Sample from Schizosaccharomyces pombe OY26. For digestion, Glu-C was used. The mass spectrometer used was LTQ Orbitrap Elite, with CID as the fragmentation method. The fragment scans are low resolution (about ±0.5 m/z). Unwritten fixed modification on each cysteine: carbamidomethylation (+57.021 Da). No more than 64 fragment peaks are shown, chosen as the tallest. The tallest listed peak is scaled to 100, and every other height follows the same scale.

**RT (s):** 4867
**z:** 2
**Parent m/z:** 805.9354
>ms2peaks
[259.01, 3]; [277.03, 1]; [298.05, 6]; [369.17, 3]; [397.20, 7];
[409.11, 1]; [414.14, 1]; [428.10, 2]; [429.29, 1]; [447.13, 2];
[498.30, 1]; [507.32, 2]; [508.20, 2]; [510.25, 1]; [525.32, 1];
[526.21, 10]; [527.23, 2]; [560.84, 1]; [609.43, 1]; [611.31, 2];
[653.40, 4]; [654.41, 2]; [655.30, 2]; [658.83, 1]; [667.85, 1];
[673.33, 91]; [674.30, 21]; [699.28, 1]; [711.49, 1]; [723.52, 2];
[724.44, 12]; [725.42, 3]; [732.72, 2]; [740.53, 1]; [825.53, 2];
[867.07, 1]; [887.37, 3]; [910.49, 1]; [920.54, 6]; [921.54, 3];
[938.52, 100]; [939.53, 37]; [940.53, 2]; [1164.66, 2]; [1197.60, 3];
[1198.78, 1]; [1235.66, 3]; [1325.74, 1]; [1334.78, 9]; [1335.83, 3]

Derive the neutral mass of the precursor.
From (m/z − 1.00728) × 2 we get 1609.856 Da.

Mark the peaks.
y2-H2O: 259.01
b4-NH3: 397.20
y6-H2O: 655.30
y6: 673.33
y6 13C: 674.30
b7: 724.44
b7 13C: 725.42
b8: 825.53
y8: 887.37
b9-H2O: 920.54
b9: 938.52
b9 13C: 939.53
b11: 1164.66
y11: 1197.60
y11 13C: 1198.78
b12: 1235.66
b13: 1334.78
b13 13C: 1335.83

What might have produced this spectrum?
TIAKPNVTIPEAVEE [99%]

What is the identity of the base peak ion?
Peak m/z 938.52 -> b9: the first 9 residues (TIAKPNVTI), charge 1+.

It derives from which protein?
Bifunctional purine biosynthesis protein ade10 (ade10, O74928), residues 105 to 119.